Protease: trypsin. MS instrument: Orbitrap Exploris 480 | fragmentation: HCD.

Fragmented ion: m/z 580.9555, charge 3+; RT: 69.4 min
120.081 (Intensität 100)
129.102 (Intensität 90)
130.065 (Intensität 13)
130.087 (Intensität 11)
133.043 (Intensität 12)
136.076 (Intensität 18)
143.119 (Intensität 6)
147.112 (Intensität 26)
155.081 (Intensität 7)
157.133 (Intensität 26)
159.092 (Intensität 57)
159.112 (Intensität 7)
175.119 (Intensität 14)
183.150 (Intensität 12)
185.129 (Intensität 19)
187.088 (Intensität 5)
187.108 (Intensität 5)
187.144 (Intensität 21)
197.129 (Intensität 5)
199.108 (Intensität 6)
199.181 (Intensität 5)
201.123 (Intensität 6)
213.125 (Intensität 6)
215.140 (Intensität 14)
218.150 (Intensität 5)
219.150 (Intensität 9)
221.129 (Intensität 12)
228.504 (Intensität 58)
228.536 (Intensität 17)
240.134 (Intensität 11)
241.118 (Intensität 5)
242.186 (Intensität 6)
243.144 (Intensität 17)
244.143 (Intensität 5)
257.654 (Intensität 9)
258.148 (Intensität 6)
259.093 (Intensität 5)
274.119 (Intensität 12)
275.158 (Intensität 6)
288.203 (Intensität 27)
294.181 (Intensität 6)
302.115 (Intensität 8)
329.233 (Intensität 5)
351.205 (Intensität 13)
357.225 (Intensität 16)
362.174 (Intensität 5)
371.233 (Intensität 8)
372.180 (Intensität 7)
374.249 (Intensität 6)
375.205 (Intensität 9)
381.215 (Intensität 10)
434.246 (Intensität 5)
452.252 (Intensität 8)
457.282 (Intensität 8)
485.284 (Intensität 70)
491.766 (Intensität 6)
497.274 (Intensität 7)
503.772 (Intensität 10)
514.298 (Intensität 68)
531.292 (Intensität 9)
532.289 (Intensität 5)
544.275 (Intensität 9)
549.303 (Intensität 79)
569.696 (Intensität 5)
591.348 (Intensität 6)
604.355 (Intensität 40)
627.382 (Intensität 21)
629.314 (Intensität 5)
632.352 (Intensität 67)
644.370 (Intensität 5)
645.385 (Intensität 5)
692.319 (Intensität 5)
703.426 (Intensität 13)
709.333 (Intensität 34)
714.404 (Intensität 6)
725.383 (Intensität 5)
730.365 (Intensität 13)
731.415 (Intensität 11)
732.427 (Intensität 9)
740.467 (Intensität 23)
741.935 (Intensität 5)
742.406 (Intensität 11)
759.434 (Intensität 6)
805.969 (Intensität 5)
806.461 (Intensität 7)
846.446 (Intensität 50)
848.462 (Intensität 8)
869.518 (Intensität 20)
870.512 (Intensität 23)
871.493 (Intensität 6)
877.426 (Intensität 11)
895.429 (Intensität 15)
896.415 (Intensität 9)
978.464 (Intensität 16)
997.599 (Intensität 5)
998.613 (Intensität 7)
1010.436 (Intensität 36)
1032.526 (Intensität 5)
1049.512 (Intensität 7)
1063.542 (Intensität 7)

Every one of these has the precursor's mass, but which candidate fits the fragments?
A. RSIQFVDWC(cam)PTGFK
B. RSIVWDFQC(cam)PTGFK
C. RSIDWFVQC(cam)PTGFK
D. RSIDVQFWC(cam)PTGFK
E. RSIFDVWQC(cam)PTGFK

A.

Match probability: 99%
Explained peaks: 147.112 y1, 294.181 y2, 351.205 y3, 452.252 y4, 549.303 y5, 275.158 y5 2+, 709.333 y6, 895.429 y7, 1010.436 y8, 244.143 b2, 357.225 b3, 485.284 b4, 243.144 b4 2+, 632.352 b5, 731.415 b6, 846.446 b7, 1032.526 b8, 129.102 y1-H2O, 130.087 y1-NH3, 434.246 y4-H2O, 531.292 y5-H2O, 692.319 y6-NH3, 714.404 b6-NH3, 329.233 a3, 604.355 a5, 703.426 a6, 199.108 int PT, 201.123 int SI, 274.119 int DW-CO, 302.115 int DW, 362.174 int FVD, 375.205 int QFV, 120.081 imm F, 133.043 imm C(cam), 159.092 imm W
Probable co-eluting peptide: KEIEELKELLPEIR, charge 3, m/z 580.34; its peaks: 175.119 y1, 288.203 y2, 514.298 y4, 627.382 y5, 629.314 b5, 740.467 y6, 997.599 y8